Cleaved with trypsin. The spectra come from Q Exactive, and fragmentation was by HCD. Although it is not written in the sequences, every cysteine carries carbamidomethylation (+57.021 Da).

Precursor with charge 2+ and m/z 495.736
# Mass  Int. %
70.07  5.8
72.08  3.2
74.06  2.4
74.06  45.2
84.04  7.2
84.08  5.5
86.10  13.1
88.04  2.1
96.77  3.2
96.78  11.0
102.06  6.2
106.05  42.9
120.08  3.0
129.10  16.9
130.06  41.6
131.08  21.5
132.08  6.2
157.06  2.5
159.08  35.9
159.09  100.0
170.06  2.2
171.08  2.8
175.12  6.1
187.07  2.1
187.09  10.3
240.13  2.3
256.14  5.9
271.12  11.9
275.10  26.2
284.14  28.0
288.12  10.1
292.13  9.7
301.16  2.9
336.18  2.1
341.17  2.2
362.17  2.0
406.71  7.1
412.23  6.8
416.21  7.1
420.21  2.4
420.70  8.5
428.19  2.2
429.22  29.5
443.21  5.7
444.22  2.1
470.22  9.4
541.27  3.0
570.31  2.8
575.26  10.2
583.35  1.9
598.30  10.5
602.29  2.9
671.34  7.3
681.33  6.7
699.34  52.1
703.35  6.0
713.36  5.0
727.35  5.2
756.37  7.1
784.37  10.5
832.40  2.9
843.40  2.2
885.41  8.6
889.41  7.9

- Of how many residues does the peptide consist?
  It has 8 residues.

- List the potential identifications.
  TGEKPWWS
Match probability: 99%
Lower-ranked matches: n/a

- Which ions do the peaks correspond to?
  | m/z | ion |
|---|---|
| 70.07 | imm(P) |
| 74.06 | a1 |
| 84.04 | imm(E-H2O) |
| 84.08 | imm(K-NH3) |
| 88.04 | y1-H2O |
| 102.06 | imm(E) |
| 106.05 | y1 |
| 131.08 | a2 |
| 159.08 | b2 |
| 159.09 | imm(W) |
| 187.07 | internal GE |
| 256.14 | internal PW-CO |
| 284.14 | internal PW |
| 288.12 | b3 |
| 292.13 | y2 |
| 341.17 | b6-H2O++ |
| 412.23 | internal KPW |
| 416.21 | b4 |
| 443.21 | b7++ |
| 470.22 | internal PWW |
| 541.27 | internal EKPW |
| 575.26 | y4 |
| 671.34 | a6 |
| 681.33 | b6-H2O |
| 699.34 | b6 |
| 703.35 | y5 |
| 832.40 | y6 |
| 885.41 | b7 |
| 889.41 | y7 |

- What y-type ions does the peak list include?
  y1, y2, y4, y5, y6 and y7.

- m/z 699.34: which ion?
  m/z 699.34 represents b6, namely the first 6 residues (TGEKPW), charge 1+.